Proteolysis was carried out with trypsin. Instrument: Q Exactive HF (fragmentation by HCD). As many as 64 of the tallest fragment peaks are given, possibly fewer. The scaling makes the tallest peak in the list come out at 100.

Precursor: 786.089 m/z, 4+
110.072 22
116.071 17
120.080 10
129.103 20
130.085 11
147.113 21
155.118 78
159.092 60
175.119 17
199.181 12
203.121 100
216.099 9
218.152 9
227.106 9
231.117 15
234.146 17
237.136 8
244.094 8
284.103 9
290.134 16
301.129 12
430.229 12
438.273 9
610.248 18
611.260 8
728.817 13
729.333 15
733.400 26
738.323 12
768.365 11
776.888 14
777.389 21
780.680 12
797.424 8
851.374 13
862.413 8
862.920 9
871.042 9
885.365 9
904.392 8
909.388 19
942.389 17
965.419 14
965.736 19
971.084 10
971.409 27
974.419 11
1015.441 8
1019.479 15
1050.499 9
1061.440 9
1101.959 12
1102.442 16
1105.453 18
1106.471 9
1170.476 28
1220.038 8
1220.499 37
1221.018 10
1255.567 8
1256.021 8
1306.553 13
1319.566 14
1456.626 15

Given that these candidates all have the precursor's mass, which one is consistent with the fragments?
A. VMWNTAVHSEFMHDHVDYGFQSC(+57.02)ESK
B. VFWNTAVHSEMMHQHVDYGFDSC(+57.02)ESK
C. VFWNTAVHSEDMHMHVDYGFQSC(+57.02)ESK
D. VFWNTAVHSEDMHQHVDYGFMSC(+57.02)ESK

VMWNTAVHSEFMHDHVDYGFQSC(+57.02)ESK, choice A. Tally of matched b and y ions: 16 for A, 5 for B, 12 for C and 4 for D.

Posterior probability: 99%
Assignments: 110.072: immonium H, 120.080: immonium F, 129.103: y1-H2O, 130.085: y1-NH3, 147.113: y1, 159.092: immonium W, 203.121: a2, 216.099: internal NT, 231.117: b2, 234.146: y2, 237.136: internal VH, 301.129: internal WN, 610.248: y5, 728.817: y12++, 738.323: y6, 871.042: y22+++, 885.365: y7, 942.389: y8, 971.084: y24+++, 1101.959: y18++, 1105.453: y9, 1170.476: y19++, 1220.038: y20++, 1220.499: y10, 1319.566: y11, 1456.626: y12